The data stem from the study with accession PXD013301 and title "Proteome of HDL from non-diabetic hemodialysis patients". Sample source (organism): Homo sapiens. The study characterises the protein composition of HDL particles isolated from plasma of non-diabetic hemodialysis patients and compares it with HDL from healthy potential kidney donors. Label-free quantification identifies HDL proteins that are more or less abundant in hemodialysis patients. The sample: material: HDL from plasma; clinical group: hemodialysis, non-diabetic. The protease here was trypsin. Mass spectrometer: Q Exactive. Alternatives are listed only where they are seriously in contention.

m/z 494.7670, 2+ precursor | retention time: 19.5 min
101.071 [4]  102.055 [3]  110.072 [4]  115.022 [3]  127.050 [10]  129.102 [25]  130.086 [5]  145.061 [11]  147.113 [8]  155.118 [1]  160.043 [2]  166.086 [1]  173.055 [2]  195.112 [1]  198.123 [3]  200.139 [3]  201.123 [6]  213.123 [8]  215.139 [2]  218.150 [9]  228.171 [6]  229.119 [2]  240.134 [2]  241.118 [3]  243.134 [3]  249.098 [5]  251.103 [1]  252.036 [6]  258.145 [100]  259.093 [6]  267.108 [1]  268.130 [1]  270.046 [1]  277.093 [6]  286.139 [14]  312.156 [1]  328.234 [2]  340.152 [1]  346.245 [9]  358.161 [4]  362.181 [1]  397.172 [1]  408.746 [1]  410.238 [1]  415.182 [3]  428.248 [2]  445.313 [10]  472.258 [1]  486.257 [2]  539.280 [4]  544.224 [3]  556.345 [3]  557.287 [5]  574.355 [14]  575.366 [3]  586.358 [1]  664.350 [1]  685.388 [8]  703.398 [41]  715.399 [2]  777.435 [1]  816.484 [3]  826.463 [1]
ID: [Carbamidomethyl]-DLEEVKAK, 0.65 or D[Carbamidomethyl]LEEVKAK, 0.25
Localization is not certain.
Labelled peaks, assuming the first: 147.113: y1+ | 218.150: y2+ | 346.245: y3+ | 445.313: y4+ | 574.355: y5+ | 703.398: y6+ | 816.484: y7+ | 408.746: y7++ | 173.055: b1+ | 286.139: b2+ | 415.182: b3+ | 544.224: b4+ | 129.102: y1-H2O+ | 130.086: y1-NH3+ | 200.139: y2-H2O+ | 201.123: y2-NH3+ | 328.234: y3-H2O+ | 556.345: y5-H2O+ | 685.388: y6-H2O+ | 268.130: b2-H2O+ | 397.172: b3-H2O+ | 145.061: a1+ | 258.145: a2+ | 486.257: precursor-NH3++ | 215.139: internal-LE-CO | 228.171: internal-VK | 229.119: internal-EV | 243.134: internal-LE | 259.093: internal-EE | 340.152: internal-EEV-H2O | 358.161: internal-EEV | 428.248: internal-EVKA | 102.055: immonium E